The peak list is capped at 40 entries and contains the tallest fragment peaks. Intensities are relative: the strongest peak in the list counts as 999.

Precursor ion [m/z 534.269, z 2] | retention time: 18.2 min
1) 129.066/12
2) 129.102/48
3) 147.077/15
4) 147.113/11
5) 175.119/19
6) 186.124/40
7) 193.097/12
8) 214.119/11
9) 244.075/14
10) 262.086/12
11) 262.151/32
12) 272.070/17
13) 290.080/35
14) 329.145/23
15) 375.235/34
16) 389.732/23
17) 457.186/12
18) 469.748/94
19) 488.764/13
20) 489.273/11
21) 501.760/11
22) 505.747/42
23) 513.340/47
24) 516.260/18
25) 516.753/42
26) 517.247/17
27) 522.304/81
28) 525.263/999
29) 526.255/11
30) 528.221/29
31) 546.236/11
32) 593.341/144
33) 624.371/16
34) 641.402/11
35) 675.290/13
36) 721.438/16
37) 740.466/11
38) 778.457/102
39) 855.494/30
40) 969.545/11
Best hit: EC(+57.02)GKAFISR
Chance of being right: 99%
Modifications: carbamidomethylation on C2 | Monoisotopic mass: 1066.5230 Da | Residues whose order the peaks leave open: none
Matched peaks:
- 175.119: y1
- 262.151: y2
- 375.235: y3
- 522.304: y4
- 593.341: y5
- 721.438: y6
- 778.457: y7
- 389.732: y7^2
- 469.748: y8^2
- 290.080: b2
- 546.236: b5
- 272.070: b2-H2O
- 457.186: b4-H2O
- 528.221: b5-H2O
- 675.290: b6-H2O
- 262.086: a2
- 525.263: precursor-H2O^2
- 186.124: GK internal

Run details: Conditions of this sample: run type: standard. Tandem mass spectra were obtained by HCD. These are synthetic peptides, not a digest.